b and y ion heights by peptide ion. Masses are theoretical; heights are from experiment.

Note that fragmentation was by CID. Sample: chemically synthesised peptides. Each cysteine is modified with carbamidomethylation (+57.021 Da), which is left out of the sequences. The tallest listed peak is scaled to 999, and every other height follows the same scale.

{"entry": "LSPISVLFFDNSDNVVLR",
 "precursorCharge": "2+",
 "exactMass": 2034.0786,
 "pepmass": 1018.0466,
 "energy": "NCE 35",
 "mass_to_charge": [288.203,298.176,387.271,411.260,486.340,498.292,516.259,597.361,600.383,663.328,710.445,715.410,769.404,802.442,812.920,857.513,916.485,917.989,961.505,1004.582,1031.512,1119.609,1178.580,1233.651,1320.683,1325.648,1435.710,1438.733,1537.801,1549.753,1624.833,1648.822,1747.890,1860.974],
 "y": [30,10,170,30,40,20,20,160,130,10,160,130,10,140,40,180,330,949,50,170,549,120,819,70,60,999,80,639,110,40,160,170,120,80],
 "annotation": ["y2","b3","y3","b4","y4","b5","y9^2+","b6","y5","y11^2+","b7","y6","y13^2+","y7","y14^2+","b8","y8","y16^2+","y17^2+","b9","y9","b10","y10","b11","b12","y11","b13","y12","y13","b14","y14","b15","b16","b17"]}

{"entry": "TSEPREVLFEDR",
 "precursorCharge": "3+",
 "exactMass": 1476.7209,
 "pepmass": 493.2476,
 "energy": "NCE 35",
 "mass_to_charge": [175.119,189.087,283.632,290.146,318.130,340.174,400.201,419.188,456.743,530.277,532.280,566.257,580.807,594.798,645.328,652.312,679.341,688.844,700.326,799.394,912.479],
 "y": [20,80,100,50,30,80,150,120,210,60,10,350,539,20,999,10,170,270,10,70,50],
 "annotation": ["y1","b2","y4^2+","y2","b3","y5^2+","b7^2+","y3","b8^2+","b9^2+","y8^2+","y4","y9^2+","b10^2+","y10^2+","b11^2+","y5","y11^2+","b6","b7","b8"]}

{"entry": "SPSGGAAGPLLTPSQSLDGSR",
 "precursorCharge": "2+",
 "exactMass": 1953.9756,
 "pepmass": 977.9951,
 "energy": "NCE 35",
 "mass_to_charge": [319.172,434.199,457.204,528.241,547.283,585.263,634.315,685.867,714.378,749.897,762.374,785.415,795.400,813.926,842.437,849.406,885.953,908.484,934.479,946.459,1009.531,1047.506,1160.591,1193.616,1273.675,1321.675,1370.727,1408.707,1427.749,1498.786,1521.791,1569.823,1636.818],
 "y": [100,110,40,90,30,50,70,10,20,20,30,10,80,20,60,40,80,390,40,999,240,789,180,20,20,30,330,10,440,140,80,10,100],
 "annotation": ["y3","y4","b6","b7","y5","b8","y6","y13^2+","y14^2+","y15^2+","y7","y16^2+","b10","y17^2+","y18^2+","y8","y19^2+","b11","y20^2+","y9","b12","y10","y11","b14","y12","b15","y13","b16","y14","y15","b17","y16","b18"]}

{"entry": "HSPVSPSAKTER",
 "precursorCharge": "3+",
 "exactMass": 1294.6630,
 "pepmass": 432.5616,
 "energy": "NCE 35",
 "mass_to_charge": [175.119,225.098,254.629,267.156,303.156,382.190,394.717,405.209,421.219,438.233,446.238,496.762,508.251,533.304,536.293,561.283,579.809,604.341,691.373,763.373,788.426,875.458],
 "y": [40,230,10,40,30,10,100,90,140,60,20,20,30,40,999,70,480,30,10,20,20,30],
 "annotation": ["y1","b2","b5^2+","y4^2+","b6^2+","b8^2+","y7^2+","y3","b4","y8^2+","b9^2+","b10^2+","b5","y4","y10^2+","b11^2+","y11^2+","y5","y6","b8","y7","y8"]}

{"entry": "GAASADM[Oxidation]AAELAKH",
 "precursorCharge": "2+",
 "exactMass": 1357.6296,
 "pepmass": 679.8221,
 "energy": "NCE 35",
 "mass_to_charge": [284.172,355.209,358.172,443.726,468.293,473.199,501.240,536.758,580.274,597.336,602.287,615.793,620.234,651.311,668.373,739.410,762.309,886.445,891.351,1001.472,1004.435,1072.509,1075.472,1159.541,1203.567],
 "y": [130,174,43,43,261,130,130,217,999,261,174,565,87,87,174,261,87,478,174,521,261,217,348,87,348],
 "annotation": ["y2","y3","b5","y8^2+","y4","b6","y9^2+","y10^2+","y11^2+","y5","b13^2+","y12^2+","b7","y13^2+","y6","y7","b9","y8","b10","y9","b11","y10","b12","y11","b13"]}

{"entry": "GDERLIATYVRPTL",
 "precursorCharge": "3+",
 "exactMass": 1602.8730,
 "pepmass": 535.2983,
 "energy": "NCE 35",
 "mass_to_charge": [173.056,293.190,330.202,342.687,374.721,378.206,425.245,428.730,458.199,460.764,486.303,510.261,517.306,559.796,571.283,585.372,637.846,651.898,684.367,686.373,716.420,736.896,748.435,755.405,849.483,856.452,920.520,1019.516],
 "y": [12,35,129,94,176,118,223,259,47,153,435,411,165,153,71,999,212,24,259,35,35,188,270,176,118,94,71,35],
 "annotation": ["b2","y5^2+","y3","b6^2+","y6^2+","b7^2+","y7^2+","b8^2+","b4","y8^2+","y4","b9^2+","y9^2+","b10^2+","b5","y5","b11^2+","y11^2+","b6","b12^2+","y12^2+","b13^2+","y6","b7","y7","b8","y8","b9"]}

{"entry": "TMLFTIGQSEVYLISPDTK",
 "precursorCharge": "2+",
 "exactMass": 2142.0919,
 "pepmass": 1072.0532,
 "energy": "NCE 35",
 "mass_to_charge": [346.180,363.187,460.240,518.290,547.272,594.296,660.356,690.356,707.380,764.401,773.440,825.933,892.460,899.467,936.504,979.492,1021.529,1035.572,1108.534,1164.615,1207.603,1251.647,1370.666,1379.705,1436.727,1483.750,1549.811,1596.834,1650.859,1683.866,1797.927,1996.994],
 "y": [10,20,220,10,999,10,100,30,60,10,280,30,60,30,280,30,10,50,10,80,90,180,60,120,619,90,110,300,100,120,20,10],
 "annotation": ["b3","y3","y4","y9^2+","y5","b5","y6","y12^2+","b6","b7","y7","y15^2+","b8","y16^2+","y8","b9","y18^2+","y9","b10","y10","b11","y11","b12","y12","y13","b13","y14","b14","y15","b15","y16","b18"]}

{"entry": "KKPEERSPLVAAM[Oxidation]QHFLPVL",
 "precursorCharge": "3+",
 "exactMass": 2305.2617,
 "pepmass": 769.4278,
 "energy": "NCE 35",
 "mass_to_charge": [257.197,328.223,441.307,582.840,618.359,726.408,791.424,847.974,859.954,912.495,933.488,977.017,990.030,1025.543,1038.557,1088.091,1089.591,1142.603],
 "y": [10,100,20,20,20,689,10,20,40,30,90,20,999,440,10,80,60,10],
 "annotation": ["b2","y3","y4","b10^2+","b11^2+","y13^2+","b14^2+","y15^2+","b15^2+","y16^2+","b16^2+","y17^2+","b17^2+","y18^2+","b18^2+","b19^2+","y19^2+","y10"]}